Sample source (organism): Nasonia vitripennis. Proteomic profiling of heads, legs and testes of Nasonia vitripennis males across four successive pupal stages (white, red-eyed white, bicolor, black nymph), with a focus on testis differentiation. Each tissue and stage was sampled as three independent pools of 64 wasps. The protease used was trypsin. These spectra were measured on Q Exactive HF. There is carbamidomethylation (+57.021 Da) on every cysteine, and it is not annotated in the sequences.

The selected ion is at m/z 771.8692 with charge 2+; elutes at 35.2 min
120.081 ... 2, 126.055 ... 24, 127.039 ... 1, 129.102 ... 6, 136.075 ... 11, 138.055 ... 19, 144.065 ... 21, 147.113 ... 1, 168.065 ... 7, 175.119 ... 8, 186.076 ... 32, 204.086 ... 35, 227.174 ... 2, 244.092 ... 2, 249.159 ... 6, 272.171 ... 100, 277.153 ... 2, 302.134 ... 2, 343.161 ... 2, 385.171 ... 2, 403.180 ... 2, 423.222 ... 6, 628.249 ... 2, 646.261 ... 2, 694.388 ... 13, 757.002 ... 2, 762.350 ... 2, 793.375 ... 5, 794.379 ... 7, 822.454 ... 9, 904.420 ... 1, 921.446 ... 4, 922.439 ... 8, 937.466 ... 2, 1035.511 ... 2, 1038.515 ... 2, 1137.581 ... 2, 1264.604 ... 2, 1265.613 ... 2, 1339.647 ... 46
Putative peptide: SDVTDQPPIDPR + O-linked sugar of composition HexNAc1 (+203.079 Da) (site open)
Posterior probability: 0.90
Assignments: 138.055 is ox HexNAc fragment, 144.065 is ox HexNAc fragment, 168.065 is ox HexNAc-2H2O, 175.119 is y1, 186.076 is ox HexNAc-H2O, 204.086 is ox HexNAc, 244.092 is internal-DQ, 272.171 is y2, 302.134 is b3, 385.171 is b4-H2O, 403.180 is b4, 423.222 is internal-PPID, 628.249 is b6-H2O, 646.261 is b6, 694.388 is y6, 822.454 is y7, 937.466 is y8, 1038.515 is y9, 1137.581 is y10, 1339.647 is Y0